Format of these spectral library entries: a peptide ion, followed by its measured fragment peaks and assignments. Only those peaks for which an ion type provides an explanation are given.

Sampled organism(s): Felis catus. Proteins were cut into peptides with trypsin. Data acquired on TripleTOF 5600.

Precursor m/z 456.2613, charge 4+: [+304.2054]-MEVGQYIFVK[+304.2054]
(136.076, 864) [imm(Y)]
(186.087, 343) [internal-GQ]
(285.154, 127) [internal-VGQ]
(305.211, 198) [tag ion]
(349.151, 93) [internal-GQY]
(408.253, 139) [a1]
(436.260, 370) [b1]
(451.314, 638) [y1]
(537.296, 177) [a2]
(550.392, 170) [y2]
(565.291, 999) [b2]
(664.367, 145) [b3]
(697.442, 127) [y3]
(721.392, 177) [b4]
(849.446, 480) [b5]
(1012.514, 104) [b6]
Estimated confidence: 99%

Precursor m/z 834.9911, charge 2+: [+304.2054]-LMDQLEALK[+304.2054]
(418.299, 542) [b1]
(451.316, 999) [y1]
(635.444, 431) [y3]
(664.356, 461) [b3]
(792.415, 466) [b4]
(905.521, 681) [b5]
(1105.604, 277) [b7]
(1218.659, 366) [b8]
(1251.685, 358) [y8]
Estimated confidence: 99%